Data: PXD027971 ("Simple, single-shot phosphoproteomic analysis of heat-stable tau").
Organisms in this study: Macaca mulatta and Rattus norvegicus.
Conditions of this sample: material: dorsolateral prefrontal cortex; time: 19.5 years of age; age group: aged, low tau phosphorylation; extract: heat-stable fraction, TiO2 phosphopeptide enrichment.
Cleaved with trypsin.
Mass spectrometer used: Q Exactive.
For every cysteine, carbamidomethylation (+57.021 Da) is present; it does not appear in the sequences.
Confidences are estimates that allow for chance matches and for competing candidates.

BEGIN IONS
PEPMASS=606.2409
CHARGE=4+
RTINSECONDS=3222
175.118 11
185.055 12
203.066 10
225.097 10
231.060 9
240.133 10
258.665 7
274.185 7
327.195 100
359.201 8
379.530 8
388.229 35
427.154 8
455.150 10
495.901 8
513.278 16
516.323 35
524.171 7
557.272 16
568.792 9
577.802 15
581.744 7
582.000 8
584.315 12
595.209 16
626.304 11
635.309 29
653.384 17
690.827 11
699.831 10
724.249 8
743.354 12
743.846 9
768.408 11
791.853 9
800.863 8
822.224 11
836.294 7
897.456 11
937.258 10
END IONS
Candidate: DDSHS(ph)AEDSEDEKEDHKNVR (85%) or DDS(ph)HSAEDSEDEKEDHKNVR (15%)
Theoretical neutral mass: 2420.9354 Da; Matched intensity: 87%; Bond coverage: 15 of 19; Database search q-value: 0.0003; Order not fixed by the main ion series: S3-H4, S5-E7
Fragment assignments under the best match:
175.118,y1
203.066,a2
225.097,int. SH
231.060,b2
258.665,y4 2+
274.185,y2
327.195,y5 2+
388.229,y3
427.154,a4
455.150,b4
495.901,y12 3+
513.278,y8 2+
516.323,y4
524.171,b5-H3PO4
568.792,y9-H2O 2+
577.802,y9 2+
581.744,parent-H3PO4 4+
582.000,parent-H3PO4 4+ iso1
595.209,b6-H3PO4
626.304,y10-H2O 2+
635.309,y10 2+
653.384,y5
690.827,y11-H2O 2+
699.831,y11 2+
724.249,b7-H3PO4
743.354,y12 2+
768.408,y6
791.853,y13-H2O 2+
800.863,y13 2+
822.224,b7
836.294,b15-H3PO4 2+
897.456,y7
937.258,b8